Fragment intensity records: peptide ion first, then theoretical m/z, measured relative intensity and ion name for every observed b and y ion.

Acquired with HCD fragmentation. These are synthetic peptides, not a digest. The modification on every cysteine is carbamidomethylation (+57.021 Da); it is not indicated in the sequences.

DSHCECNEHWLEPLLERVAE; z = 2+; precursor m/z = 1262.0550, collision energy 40
148.0604:2.0 [y1]
219.0975:2.0 [y2]
340.1252:43.0 [b3]
474.2671:27.0 [y4]
500.1558:25.0 [b4]
603.3097:13.0 [y5]
629.1984:20.0 [b5]
678.2300:3.0 [b10++]
716.3937:12.0 [y6]
789.2291:10.0 [b6]
799.2933:2.0 [b12++]
829.4778:5.0 [y7]
903.2720:12.0 [b7]
926.5306:100.0 [y8]
1032.3146:17.0 [b8]
1055.5731:21.0 [y9]
1168.6572:27.0 [y10]
1169.3735:10.0 [b9]
1354.7366:19.0 [y11]
1491.7954:6.0 [y12]

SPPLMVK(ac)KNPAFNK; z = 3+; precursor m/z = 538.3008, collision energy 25
185.0921:11.0 [b2]
544.3166:1.0 [y9++]
576.3140:4.0 [y5]
609.8368:5.0 [y10++]
666.3788:5.0 [y11++]
690.3569:2.0 [y6]
714.9052:100.0 [y12++]
763.4316:1.0 [y13++]
818.4519:1.0 [y7]
988.5574:1.0 [y8]

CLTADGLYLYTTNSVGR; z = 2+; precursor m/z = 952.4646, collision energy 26
175.1190:4.0 [y1]
232.1404:19.0 [y2]
274.1220:39.0 [b2]
331.2088:5.0 [y3]
375.1697:33.0 [b3]
418.2408:10.0 [y4]
446.2068:7.0 [b4]
532.2838:13.0 [y5]
561.2337:26.0 [b5]
618.2552:9.0 [b6]
633.3315:23.0 [y6]
731.3392:23.0 [b7]
734.3792:65.0 [y7]
815.9072:6.0 [y15++]
894.4026:20.0 [b8]
897.4424:92.0 [y8]
1007.4866:15.0 [b9]
1010.5266:81.0 [y9]
1170.5499:8.0 [b10]
1173.5898:100.0 [y10]
1271.5977:3.0 [b11]
1286.6740:13.0 [y11]
1343.6954:38.0 [y12]
1458.7223:28.0 [y13]
1529.7594:17.0 [y14]
1630.8071:19.0 [y15]

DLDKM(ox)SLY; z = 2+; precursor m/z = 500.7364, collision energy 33
182.0812:100.0 [y1]
229.1183:25.0 [b2]
295.1652:7.0 [y2]
310.1414:3.0 [b5++]
344.1452:6.0 [b3]
353.6574:5.0 [b6++]
472.2402:12.0 [b4]
529.2327:3.0 [y4]
619.2756:15.0 [b5]
657.3276:7.0 [y5]
706.3076:52.0 [b6]
772.3546:21.0 [y6]
819.3917:12.0 [b7]

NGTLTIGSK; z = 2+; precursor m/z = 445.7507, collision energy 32
147.1128:29.0 [y1]
172.0717:26.0 [b2]
234.1448:22.0 [y2]
253.1527:2.0 [y5++]
273.1194:11.0 [b3]
291.1663:93.0 [y3]
309.6947:4.0 [y6++]
404.2504:55.0 [y4]
487.2511:7.0 [b5]
505.2980:100.0 [y5]
618.3821:91.0 [y6]
719.4298:31.0 [y7]
776.4512:30.0 [y8]

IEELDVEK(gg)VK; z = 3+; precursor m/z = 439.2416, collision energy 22
147.1128:16.0 [y1]
243.1339:41.0 [b2]
244.6632:3.0 [y3++]
246.1812:28.0 [y2]
309.1845:8.0 [y4++]
358.7187:19.0 [y5++]
372.1765:26.0 [b3]
416.2322:4.0 [y6++]
472.7742:8.0 [y7++]
485.2606:13.0 [b4]
488.3191:81.0 [y3]
535.7719:5.0 [b8++]
537.2955:15.0 [y8++]
600.2875:85.0 [b5]
601.8168:35.0 [y9++]
617.3617:100.0 [y4]
699.3560:24.0 [b6]
716.4301:18.0 [y5]
828.3986:5.0 [b7]
831.4570:20.0 [y6]
944.5411:6.0 [y7]
1070.5364:2.0 [b8]